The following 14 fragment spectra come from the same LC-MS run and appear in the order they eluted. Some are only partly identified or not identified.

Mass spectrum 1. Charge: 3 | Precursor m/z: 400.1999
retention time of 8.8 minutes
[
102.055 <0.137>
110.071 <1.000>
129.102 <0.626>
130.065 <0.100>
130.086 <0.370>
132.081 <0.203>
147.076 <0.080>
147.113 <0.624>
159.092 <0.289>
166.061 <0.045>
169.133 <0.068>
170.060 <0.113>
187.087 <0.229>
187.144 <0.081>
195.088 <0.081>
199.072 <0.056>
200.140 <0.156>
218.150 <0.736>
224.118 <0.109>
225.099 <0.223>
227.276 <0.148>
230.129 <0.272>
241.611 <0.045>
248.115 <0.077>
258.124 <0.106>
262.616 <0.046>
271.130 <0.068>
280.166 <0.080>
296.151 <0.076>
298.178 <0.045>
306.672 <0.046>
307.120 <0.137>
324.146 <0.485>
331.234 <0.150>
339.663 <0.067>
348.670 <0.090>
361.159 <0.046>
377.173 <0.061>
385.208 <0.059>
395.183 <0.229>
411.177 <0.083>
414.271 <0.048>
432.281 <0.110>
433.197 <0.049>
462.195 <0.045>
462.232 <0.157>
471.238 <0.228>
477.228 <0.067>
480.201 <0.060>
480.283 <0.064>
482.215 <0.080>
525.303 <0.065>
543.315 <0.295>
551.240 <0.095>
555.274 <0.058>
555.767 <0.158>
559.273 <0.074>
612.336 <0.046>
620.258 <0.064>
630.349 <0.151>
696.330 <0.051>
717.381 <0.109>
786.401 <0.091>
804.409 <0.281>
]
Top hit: AWHSSSE[Dehydrated]TIAK
Confidence: tentative
Runners-up: AWHSSSET[Dehydrated]IAK (doubtful); AWHSSS[Dehydrated]ETIAK (doubtful)
Peak annotations (top candidate): 110.071 imm(H), 129.102 y1-H2O, 130.086 y1-NH3, 147.113 y1, 159.092 imm(W), 199.072 internal SE[Dehydrated], 200.140 y2-H2O, 218.150 y2, 225.099 internal HS, 230.129 a2, 241.611 b4++, 258.124 b2, 296.151 internal WH-CO, 306.672 y6-H2O++, 324.146 internal WH, 331.234 y3, 377.173 b3-H2O, 395.183 b3, 411.177 internal WHS, 414.271 y4-H2O, 432.281 y4, 462.232 y9-H2O++, 471.238 y9++, 482.215 b4, 525.303 y5-H2O, 543.315 y5, 551.240 b5-H2O, 555.274 y10-H2O++, 555.767 y10-NH3++, 612.336 y6-H2O, 630.349 y6, 717.381 y7, 786.401 y8-H2O, 804.409 y8

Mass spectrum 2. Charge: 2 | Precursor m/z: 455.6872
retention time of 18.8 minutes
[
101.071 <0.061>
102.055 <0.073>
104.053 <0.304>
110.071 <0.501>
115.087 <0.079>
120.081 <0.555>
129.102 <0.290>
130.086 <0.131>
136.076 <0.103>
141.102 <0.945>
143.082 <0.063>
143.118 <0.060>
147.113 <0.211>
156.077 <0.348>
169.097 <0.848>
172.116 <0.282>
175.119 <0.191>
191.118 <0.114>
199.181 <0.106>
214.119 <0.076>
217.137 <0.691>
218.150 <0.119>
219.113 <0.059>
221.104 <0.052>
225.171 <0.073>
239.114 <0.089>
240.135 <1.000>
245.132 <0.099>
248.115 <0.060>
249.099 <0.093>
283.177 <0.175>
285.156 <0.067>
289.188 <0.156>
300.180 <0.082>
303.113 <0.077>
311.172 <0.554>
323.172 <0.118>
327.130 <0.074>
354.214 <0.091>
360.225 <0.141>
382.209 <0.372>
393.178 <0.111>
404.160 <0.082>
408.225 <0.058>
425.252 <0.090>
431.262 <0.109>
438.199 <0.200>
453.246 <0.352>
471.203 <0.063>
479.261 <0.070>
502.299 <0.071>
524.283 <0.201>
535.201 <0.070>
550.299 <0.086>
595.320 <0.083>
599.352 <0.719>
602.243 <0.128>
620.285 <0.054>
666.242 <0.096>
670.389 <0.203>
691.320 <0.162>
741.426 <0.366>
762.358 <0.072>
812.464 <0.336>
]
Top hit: MIMMTM[Oxidation]H
Confidence: leaning
Peak annotations: 104.053 imm(M), 110.071 imm(H), 156.077 y1, 217.137 a2, 239.114 y2-CH4SO, 245.132 b2, 303.113 y2, 404.160 y3, 471.203 y4-CH4SO, 535.201 y4, 602.243 y5-CH4SO, 666.242 y5

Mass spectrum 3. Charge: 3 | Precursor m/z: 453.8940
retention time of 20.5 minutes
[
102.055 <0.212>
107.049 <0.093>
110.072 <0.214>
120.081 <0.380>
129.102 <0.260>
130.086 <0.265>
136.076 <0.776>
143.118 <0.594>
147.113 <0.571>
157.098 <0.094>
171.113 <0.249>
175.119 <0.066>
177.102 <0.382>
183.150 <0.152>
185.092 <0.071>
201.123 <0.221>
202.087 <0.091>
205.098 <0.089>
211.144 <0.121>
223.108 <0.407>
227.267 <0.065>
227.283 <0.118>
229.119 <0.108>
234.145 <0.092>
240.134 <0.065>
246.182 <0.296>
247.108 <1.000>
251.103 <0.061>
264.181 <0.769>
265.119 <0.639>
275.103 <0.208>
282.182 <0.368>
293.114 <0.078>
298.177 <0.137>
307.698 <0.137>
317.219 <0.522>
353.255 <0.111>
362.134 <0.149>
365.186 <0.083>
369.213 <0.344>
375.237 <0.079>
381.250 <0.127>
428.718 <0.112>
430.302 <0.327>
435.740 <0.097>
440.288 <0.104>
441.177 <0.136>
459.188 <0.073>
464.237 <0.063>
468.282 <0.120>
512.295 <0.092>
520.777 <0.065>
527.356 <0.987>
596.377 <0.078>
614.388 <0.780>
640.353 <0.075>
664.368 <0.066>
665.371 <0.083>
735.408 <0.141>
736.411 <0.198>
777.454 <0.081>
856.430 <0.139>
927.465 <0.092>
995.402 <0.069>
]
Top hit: GFDLASEQHTVR
Confidence: fairly confident
Formula: C58H90N18O20
Calculated monoisotopic mass: 1358.6579 Da
Peak annotations: 102.055 imm(E), 110.072 imm(H), 120.081 imm(F), 175.119 y1, 177.102 a2, 205.098 b2, 375.237 y3, 428.718 y7++, 464.237 y8++, 512.295 y4, 520.777 y9++, 640.353 y5, 856.430 y7, 927.465 y8

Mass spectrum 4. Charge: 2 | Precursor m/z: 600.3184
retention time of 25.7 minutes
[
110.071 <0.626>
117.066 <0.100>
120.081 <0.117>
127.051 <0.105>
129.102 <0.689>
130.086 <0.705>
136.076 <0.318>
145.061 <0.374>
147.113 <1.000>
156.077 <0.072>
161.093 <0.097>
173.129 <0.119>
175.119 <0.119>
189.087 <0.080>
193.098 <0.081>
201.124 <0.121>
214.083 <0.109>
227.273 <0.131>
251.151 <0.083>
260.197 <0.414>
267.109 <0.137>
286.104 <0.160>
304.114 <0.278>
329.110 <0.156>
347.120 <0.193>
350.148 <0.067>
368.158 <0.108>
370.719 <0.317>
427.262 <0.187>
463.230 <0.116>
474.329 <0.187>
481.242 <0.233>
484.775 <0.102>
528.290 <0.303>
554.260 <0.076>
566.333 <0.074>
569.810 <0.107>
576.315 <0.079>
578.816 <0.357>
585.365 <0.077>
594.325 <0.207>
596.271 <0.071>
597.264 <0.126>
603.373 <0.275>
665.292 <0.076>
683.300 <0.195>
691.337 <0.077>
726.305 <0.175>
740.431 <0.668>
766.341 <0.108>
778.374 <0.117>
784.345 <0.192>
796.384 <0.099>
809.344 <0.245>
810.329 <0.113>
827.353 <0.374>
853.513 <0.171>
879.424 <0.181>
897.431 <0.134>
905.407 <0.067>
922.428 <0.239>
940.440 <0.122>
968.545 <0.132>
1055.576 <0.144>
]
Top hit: [Carbamyl]-TSDIHETIIK
Confidence: fairly confident
Formula: C51H86N14O19
Calculated monoisotopic mass: 1198.6194 Da
Peak annotations: 110.071 imm(H), 117.066 a1, 129.102 y1-H2O, 130.086 y1-NH3, 145.061 b1, 147.113 y1, 214.083 b2-H2O, 251.151 internal IH, 260.197 y2, 267.109 internal HE, 329.110 b3-H2O, 347.120 b3, 350.148 internal HET-H2O, 368.158 internal HET, 370.719 y6++, 427.262 y7++, 474.329 y4, 481.242 internal IHET, 484.775 y8++, 528.290 y9++, 585.365 y5-H2O, 597.264 b5, 603.373 y5, 726.305 b6, 740.431 y6, 809.344 b7-H2O, 827.353 b7, 853.513 y7, 922.428 b8-H2O, 940.440 b8, 968.545 y8, 1055.576 y9

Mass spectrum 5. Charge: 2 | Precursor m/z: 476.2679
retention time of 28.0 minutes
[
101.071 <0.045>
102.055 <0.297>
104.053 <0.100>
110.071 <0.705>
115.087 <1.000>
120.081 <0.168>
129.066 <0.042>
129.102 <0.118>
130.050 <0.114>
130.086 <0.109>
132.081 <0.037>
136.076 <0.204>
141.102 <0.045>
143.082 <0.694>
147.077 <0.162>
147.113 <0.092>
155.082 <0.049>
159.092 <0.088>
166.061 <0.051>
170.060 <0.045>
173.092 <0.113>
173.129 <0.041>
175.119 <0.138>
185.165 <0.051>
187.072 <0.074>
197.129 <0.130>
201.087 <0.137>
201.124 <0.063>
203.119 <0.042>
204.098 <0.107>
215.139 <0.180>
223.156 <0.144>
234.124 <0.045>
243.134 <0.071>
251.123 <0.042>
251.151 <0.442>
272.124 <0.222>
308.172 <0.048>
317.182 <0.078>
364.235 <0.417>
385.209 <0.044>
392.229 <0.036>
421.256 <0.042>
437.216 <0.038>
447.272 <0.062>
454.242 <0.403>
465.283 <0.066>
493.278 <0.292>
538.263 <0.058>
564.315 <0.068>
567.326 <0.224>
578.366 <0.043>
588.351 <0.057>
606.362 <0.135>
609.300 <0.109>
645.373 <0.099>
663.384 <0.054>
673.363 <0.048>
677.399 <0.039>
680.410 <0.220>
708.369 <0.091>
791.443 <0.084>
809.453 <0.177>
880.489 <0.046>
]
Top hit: AAEIIHIGQ
Confidence: confident
Formula: C42H70N12O13
Calculated monoisotopic mass: 950.5185 Da
Peak annotations: 101.071 imm(Q), 102.055 imm(E), 110.071 imm(H), 115.087 a2, 129.066 y1-H2O, 130.050 y1-NH3, 143.082 b2, 147.077 y1, 173.092 internal AE-CO, 187.072 y2-NH3, 201.087 internal AE, 204.098 y2, 215.139 internal EI-CO, 223.156 internal IH-CO, 243.134 internal EI, 251.151 internal IH, 272.124 b3, 308.172 internal HIG, 317.182 y3, 364.235 internal IIH, 385.209 b4, 421.256 internal IHIG, 437.216 y4-NH3, 454.242 y4, 493.278 internal EIIH, 567.326 y5, 663.384 y6-NH3, 680.410 y6, 791.443 y7-H2O, 809.453 y7, 880.489 y8

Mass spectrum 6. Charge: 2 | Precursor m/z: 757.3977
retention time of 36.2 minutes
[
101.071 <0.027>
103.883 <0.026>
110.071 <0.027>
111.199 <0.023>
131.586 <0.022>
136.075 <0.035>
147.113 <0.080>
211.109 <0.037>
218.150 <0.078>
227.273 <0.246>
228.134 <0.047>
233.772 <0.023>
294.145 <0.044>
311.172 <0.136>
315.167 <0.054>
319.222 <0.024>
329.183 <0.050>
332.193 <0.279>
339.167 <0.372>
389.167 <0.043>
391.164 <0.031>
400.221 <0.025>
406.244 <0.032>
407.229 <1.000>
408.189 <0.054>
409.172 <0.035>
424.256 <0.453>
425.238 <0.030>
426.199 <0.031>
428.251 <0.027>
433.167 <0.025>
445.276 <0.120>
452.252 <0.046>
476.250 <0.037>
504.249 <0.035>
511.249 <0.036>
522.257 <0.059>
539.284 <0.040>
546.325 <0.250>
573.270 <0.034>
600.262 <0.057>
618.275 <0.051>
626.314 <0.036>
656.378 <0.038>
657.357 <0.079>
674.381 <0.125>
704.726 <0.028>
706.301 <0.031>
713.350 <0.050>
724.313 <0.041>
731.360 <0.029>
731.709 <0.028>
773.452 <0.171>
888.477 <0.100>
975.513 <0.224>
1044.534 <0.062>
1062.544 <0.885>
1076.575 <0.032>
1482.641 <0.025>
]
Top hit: ID[Dehydrated]QLSSDVQTLNAK
Confidence: fairly confident
Formula: C64H108N18O24
Calculated monoisotopic mass: 1512.7784 Da
Peak annotations: 101.071 imm(Q), 147.113 y1, 211.109 b2, 218.150 y2, 228.134 internal VQ, 311.172 a3, 315.167 y3-NH3, 329.183 internal QLS, 332.193 y3, 339.167 b3, 389.167 internal SSDV, 400.221 internal TLNA, 424.256 a4, 426.199 internal D[Dehydrated]QLS, 428.251 y4-NH3, 445.276 y4, 452.252 b4, 522.257 b5-NH3, 539.284 b5, 546.325 y5, 626.314 b6, 656.378 y6-H2O, 657.357 y6-NH3, 674.381 y6, 724.313 b7-NH3, 773.452 y7, 888.477 y8, 975.513 y9, 1044.534 y10-H2O, 1062.544 y10

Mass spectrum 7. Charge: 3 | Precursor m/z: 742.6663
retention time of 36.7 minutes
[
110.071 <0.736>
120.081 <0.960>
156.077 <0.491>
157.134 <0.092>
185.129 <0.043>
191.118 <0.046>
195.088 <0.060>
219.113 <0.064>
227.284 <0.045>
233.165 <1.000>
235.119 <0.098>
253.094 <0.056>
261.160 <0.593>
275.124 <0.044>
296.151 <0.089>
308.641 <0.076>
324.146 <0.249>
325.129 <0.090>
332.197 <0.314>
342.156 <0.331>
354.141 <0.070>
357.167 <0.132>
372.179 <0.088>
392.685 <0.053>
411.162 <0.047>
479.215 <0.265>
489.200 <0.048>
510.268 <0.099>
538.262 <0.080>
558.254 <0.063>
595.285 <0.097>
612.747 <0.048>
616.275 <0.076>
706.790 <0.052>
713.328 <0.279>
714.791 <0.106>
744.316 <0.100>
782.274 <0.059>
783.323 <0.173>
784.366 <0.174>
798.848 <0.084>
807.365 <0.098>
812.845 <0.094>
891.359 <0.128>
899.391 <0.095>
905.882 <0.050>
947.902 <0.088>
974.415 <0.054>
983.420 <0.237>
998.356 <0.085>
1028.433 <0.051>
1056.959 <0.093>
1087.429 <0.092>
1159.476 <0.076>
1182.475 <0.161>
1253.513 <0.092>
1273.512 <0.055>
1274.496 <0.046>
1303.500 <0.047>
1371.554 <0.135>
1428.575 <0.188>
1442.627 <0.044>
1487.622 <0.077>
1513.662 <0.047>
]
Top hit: LFAITDHGPDMEDAPHHWH
Confidence: confident
Formula: C100H136N28O29S
Calculated monoisotopic mass: 2224.9749 Da
Peak annotations: 110.071 imm(H), 120.081 imm(F), 156.077 y1, 157.134 internal AI-CO, 185.129 internal AI, 191.118 internal FA-CO, 195.088 internal HG, 219.113 internal FA, 233.165 a2, 235.119 internal PH, 253.094 internal DH, 261.160 b2, 275.124 internal HH, 308.641 y4++, 324.146 y2-H2O, 332.197 b3, 342.156 y2, 354.141 internal TDH, 357.167 y5++, 372.179 internal PHH, 392.685 y6++, 411.162 internal TDHG, 479.215 y3, 558.254 internal PHHW, 616.275 y4, 713.328 y5, 714.791 y12++, 783.323 y13++, 784.366 y6, 891.359 y15++, 899.391 y7, 947.902 y16++, 974.415 y17-H2O++, 983.420 y17++, 1028.433 y8, 1056.959 y18++, 1159.476 y9, 1274.496 y10, 1371.554 y11, 1428.575 y12, 1442.627 b13, 1513.662 b14

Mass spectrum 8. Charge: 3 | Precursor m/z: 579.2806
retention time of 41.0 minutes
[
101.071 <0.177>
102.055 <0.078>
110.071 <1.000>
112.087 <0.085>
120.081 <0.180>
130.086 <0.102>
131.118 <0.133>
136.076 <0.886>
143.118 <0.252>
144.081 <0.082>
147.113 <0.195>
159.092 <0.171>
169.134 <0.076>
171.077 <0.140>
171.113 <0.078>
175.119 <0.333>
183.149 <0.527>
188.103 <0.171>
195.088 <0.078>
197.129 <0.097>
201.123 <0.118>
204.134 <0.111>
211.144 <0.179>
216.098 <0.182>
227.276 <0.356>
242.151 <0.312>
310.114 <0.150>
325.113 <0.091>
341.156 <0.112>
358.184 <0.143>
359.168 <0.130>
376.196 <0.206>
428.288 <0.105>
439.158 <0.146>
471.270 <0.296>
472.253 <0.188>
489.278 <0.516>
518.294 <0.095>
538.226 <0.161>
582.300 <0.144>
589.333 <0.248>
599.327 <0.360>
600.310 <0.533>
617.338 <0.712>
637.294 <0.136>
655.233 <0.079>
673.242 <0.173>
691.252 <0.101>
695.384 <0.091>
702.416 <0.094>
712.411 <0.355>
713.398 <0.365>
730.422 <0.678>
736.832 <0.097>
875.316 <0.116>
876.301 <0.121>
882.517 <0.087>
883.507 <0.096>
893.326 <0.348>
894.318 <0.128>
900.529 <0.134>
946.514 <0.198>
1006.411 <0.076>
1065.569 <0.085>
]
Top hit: NTD[Dehydrated]GSTDYGILQINSR
Confidence: tentative
Runners-up: NTDGS[Dehydrated]TDYGILQINSR (doubtful); NTDGST[Dehydrated]DYGILQINSR (doubtful); NTDGSTD[Dehydrated]YGILQINSR (doubtful)
Peak annotations (top candidate): 101.071 imm(Q), 112.087 imm(R-NH3), 136.076 imm(Y), 143.118 internal GI-CO, 171.113 internal GI, 175.119 y1, 188.103 a2, 216.098 b2, 242.151 internal LQ, 358.184 y3-H2O, 359.168 y3-NH3, 376.196 y3, 439.158 b5-H2O, 471.270 y4-H2O, 472.253 y4-NH3, 489.278 y4, 599.327 y5-H2O, 600.310 y5-NH3, 617.338 y5, 655.233 b7-H2O, 673.242 b7, 712.411 y6-H2O, 713.398 y6-NH3, 730.422 y6, 875.316 b9-H2O, 876.301 b9-NH3, 882.517 y8-H2O, 883.507 y8-NH3, 893.326 b9, 900.529 y8, 1006.411 b10

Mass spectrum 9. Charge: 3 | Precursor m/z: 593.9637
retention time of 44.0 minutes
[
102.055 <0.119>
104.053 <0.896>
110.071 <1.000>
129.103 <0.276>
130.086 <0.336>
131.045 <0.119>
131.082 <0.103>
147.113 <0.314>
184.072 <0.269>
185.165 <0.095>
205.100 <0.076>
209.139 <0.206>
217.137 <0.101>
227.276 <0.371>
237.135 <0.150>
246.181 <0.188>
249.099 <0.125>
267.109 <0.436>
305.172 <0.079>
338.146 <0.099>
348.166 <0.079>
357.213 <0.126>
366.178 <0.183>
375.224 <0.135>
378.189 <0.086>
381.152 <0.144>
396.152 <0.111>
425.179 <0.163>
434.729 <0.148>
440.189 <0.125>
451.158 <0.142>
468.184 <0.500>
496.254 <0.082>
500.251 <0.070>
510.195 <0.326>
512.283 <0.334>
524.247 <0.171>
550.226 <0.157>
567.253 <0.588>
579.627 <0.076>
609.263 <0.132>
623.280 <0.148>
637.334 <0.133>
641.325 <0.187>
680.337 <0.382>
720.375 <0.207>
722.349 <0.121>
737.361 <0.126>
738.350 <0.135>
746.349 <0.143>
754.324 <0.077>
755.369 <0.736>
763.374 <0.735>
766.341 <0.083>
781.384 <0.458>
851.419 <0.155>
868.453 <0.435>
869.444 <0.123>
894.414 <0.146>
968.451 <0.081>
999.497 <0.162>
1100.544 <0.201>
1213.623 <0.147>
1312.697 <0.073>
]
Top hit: [Carbamyl]-SAEHVLTMLNEHEVK
Confidence: fairly confident
Formula: C75H122N22O26S
Calculated monoisotopic mass: 1778.8621 Da
Peak annotations: 102.055 imm(E), 104.053 imm(M), 110.071 imm(H), 129.103 y1-H2O, 130.086 y1-NH3, 131.045 b1, 147.113 y1, 184.072 b2-H2O, 209.139 internal HV-CO, 237.135 internal HV, 246.181 y2, 249.099 internal EH-H2O, 267.109 internal EH, 338.146 internal AEH, 348.166 internal EHV-H2O, 357.213 y3-H2O, 366.178 internal EHV, 375.224 y3, 378.189 y6++, 381.152 internal NEH, 396.152 internal EHE, 434.729 y7++, 440.189 a4, 468.184 b4, 500.251 y8++, 510.195 internal NEHE, 512.283 y4, 567.253 b5, 641.325 y5, 680.337 b6, 737.361 y6-H2O, 755.369 y6, 763.374 b7-H2O, 781.384 b7, 851.419 y7-NH3, 868.453 y7, 894.414 b8-H2O, 999.497 y8, 1100.544 y9, 1213.623 y10, 1312.697 y11

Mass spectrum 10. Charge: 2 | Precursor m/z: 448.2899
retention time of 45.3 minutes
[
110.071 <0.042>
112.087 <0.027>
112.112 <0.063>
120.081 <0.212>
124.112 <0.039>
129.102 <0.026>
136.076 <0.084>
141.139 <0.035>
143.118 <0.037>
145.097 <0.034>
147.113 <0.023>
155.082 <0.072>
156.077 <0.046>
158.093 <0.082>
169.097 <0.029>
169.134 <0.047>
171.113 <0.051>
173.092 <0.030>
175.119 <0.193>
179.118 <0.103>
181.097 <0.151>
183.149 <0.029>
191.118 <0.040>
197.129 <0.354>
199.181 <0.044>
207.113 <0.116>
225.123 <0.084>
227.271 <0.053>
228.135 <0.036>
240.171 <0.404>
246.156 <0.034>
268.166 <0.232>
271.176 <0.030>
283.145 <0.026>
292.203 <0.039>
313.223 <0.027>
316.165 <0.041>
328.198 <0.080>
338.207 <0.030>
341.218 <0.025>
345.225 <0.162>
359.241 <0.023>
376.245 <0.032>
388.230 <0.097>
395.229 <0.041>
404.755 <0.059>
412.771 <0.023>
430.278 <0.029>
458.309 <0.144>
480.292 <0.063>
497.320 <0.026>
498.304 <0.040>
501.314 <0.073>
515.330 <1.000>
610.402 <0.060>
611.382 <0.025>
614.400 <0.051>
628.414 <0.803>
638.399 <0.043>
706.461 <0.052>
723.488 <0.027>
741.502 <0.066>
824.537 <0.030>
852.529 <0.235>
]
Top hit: AT[Dehydrated]LLGLGLR
Confidence: fairly confident
Formula: C41H74N12O10
Calculated monoisotopic mass: 894.5651 Da
Peak annotations: 112.087 imm(R-NH3), 143.118 internal LG-CO, 155.082 b2, 158.093 y1-NH3, 169.134 internal T[Dehydrated]L-CO, 171.113 internal LG, 175.119 y1, 179.118 internal T[Dehydrated]L-H2O, 197.129 internal T[Dehydrated]L, 228.135 internal GLG, 240.171 a3, 268.166 b3, 271.176 y2-NH3, 328.198 y3-NH3, 341.218 internal LGLG, 345.225 y3, 412.771 y8++, 458.309 y4, 498.304 y5-NH3, 515.330 y5, 611.382 y6-NH3, 628.414 y6, 741.502 y7, 824.537 y8

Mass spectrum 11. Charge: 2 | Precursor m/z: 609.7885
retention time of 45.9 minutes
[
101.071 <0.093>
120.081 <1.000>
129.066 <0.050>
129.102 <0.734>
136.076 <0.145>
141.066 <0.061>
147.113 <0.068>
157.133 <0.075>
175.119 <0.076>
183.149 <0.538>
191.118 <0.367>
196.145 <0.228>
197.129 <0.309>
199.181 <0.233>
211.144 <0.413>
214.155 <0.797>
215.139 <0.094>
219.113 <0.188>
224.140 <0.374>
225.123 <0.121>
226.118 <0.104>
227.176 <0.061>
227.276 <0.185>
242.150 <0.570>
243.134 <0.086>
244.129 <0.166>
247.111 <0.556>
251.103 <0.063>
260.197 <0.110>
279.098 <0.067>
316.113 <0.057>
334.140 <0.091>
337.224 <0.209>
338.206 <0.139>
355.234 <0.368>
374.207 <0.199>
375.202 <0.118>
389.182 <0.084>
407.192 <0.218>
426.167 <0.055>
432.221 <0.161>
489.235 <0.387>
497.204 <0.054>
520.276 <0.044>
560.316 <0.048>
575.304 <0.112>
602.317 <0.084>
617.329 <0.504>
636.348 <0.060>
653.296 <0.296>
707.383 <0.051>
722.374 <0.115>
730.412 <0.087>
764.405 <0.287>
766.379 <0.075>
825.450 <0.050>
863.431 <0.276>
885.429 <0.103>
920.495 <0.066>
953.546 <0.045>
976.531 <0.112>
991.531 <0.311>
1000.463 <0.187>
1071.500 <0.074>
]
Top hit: FADYFAEDLK
Confidence: fairly confident
Formula: C58H79N11O18
Calculated monoisotopic mass: 1217.5605 Da
Peak annotations: 120.081 imm(F), 129.102 y1-H2O, 136.076 imm(Y), 147.113 y1, 191.118 a2, 219.113 b2, 260.197 y2, 316.113 internal AED, 334.140 b3, 426.167 internal DYF, 497.204 b4, 575.304 y5, 722.374 y6, 885.429 y7, 1000.463 y8, 1071.500 y9

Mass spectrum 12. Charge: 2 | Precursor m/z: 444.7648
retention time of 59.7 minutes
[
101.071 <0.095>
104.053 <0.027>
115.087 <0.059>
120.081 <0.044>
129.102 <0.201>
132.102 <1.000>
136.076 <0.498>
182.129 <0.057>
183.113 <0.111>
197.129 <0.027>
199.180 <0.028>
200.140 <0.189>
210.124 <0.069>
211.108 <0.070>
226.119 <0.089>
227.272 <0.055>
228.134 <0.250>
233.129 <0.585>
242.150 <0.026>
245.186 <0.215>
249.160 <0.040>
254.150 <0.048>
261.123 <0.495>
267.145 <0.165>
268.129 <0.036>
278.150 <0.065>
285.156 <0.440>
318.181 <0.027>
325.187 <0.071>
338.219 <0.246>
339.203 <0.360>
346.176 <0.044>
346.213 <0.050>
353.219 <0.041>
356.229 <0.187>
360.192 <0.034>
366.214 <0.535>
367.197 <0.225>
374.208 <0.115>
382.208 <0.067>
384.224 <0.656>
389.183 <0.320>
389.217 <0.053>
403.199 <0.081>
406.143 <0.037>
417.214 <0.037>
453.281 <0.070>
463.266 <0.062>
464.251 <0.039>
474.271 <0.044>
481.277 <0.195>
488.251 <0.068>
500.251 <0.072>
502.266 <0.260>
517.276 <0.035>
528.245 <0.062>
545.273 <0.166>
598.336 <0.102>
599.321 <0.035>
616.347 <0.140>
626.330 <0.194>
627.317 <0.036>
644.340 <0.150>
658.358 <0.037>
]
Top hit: QVGVPYII
Confidence: confident
Formula: C43H69N9O11
Calculated monoisotopic mass: 887.5117 Da
Peak annotations: 101.071 a1, 132.102 y1, 136.076 imm(Y), 197.129 internal VP, 200.140 a2, 210.124 b2-H2O, 211.108 b2-NH3, 228.134 b2, 233.129 internal PY-CO, 245.186 y2, 254.150 internal GVP, 261.123 internal PY, 267.145 b3-H2O, 268.129 b3-NH3, 285.156 b3, 353.219 internal VGVP, 356.229 a4, 360.192 internal VPY, 366.214 b4-H2O, 367.197 b4-NH3, 374.208 internal PYI, 384.224 b4, 417.214 internal GVPY, 453.281 a5, 463.266 b5-H2O, 464.251 b5-NH3, 481.277 b5, 616.347 a6, 626.330 b6-H2O, 627.317 b6-NH3, 644.340 b6

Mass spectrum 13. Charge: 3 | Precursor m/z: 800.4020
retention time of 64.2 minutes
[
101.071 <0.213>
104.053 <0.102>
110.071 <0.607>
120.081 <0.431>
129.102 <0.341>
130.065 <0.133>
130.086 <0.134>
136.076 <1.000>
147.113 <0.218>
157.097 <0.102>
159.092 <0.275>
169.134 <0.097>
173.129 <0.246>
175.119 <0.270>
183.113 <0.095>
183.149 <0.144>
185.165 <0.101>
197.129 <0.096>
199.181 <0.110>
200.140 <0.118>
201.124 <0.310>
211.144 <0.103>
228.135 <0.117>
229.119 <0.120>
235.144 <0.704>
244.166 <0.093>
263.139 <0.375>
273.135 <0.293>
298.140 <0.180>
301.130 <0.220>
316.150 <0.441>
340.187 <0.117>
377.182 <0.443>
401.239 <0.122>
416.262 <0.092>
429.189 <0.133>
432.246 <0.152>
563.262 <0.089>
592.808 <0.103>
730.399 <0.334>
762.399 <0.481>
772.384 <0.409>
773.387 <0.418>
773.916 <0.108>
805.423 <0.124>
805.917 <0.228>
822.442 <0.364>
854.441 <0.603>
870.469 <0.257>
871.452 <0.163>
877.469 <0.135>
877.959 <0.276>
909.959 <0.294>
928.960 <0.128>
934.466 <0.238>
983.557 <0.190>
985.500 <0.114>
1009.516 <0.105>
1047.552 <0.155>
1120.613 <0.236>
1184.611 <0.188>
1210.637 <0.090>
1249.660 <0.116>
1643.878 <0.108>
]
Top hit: YVNWQPSPLEHIEM[Oxidation]LEQLR isolated at M+1
Confidence: confident
Formula: C108H164N28O32S
Calculated monoisotopic mass: 2397.1787 Da
Peak annotations: 101.071 imm(Q), 104.053 imm(M), 110.071 imm(H), 136.076 imm(Y), 159.092 imm(W), 175.119 y1, 183.149 internal PL-CO, 211.144 internal PL, 235.144 a2, 263.139 b2, 273.135 internal NW-CO, 301.130 internal NW, 340.187 internal PLE, 377.182 b3, 416.262 y3, 429.189 internal NWQ, 563.262 b4, 592.808 y9++, 730.399 y12-CH4SO++, 762.399 y12++, 773.916 y13-CH4SO++, 805.423 y6, 805.917 y13++, 822.442 y14-CH4SO++, 854.441 y14++, 870.469 y7-CH4SO, 909.959 y15-NH3++, 934.466 y7, 983.557 y8-CH4SO, 1047.552 y8, 1120.613 y9-CH4SO, 1184.611 y9, 1249.660 y10-CH4SO, 1643.878 y14-CH4SO

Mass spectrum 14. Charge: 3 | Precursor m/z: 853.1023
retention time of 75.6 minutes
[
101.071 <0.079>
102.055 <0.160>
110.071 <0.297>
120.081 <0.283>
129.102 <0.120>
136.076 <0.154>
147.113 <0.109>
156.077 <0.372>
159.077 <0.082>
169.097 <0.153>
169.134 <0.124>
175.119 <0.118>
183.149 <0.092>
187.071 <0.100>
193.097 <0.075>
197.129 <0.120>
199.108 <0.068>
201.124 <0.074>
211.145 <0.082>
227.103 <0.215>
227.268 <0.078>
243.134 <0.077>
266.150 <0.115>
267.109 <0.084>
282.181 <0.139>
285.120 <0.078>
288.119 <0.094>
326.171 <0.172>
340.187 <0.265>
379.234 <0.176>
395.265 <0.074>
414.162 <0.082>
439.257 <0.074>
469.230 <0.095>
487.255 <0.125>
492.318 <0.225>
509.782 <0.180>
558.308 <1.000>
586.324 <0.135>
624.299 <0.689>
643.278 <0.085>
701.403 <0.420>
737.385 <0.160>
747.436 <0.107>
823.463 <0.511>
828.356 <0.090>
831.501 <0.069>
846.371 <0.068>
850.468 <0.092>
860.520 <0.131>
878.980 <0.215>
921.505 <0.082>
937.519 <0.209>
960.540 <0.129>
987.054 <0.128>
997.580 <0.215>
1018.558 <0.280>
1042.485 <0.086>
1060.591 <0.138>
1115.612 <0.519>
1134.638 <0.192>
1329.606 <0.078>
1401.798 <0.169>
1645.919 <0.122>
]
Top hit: EGMELTQGPVTGELPPALLPIEEH
Confidence: confident
Formula: C113H181N27O38S
Calculated monoisotopic mass: 2556.2782 Da
Peak annotations: 101.071 imm(Q), 102.055 a1, 110.071 imm(H), 156.077 y1, 159.077 a2, 169.097 internal PA, 169.134 internal PV-CO, 183.149 internal LP-CO, 187.071 b2, 197.129 internal PV, 201.124 internal VT, 211.145 internal LP, 243.134 internal EL, 266.150 internal PPA, 267.109 y2-H2O, 282.181 internal PAL, 285.120 y2, 288.119 internal TGE, 340.187 internal ELP, 379.234 internal LPPA, 395.265 internal PALL, 414.162 y3, 469.230 internal PIEE, 492.318 internal PPALL, 509.782 y9++, 558.308 y10++, 624.299 y5, 643.278 b6-H2O, 737.385 y6, 828.356 b8-H2O, 846.371 b8, 850.468 y7, 921.505 y8, 1018.558 y9, 1042.485 b10, 1115.612 y10, 1329.606 b13

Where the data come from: Digest: trypsin. Ion dissociation was performed by HCD.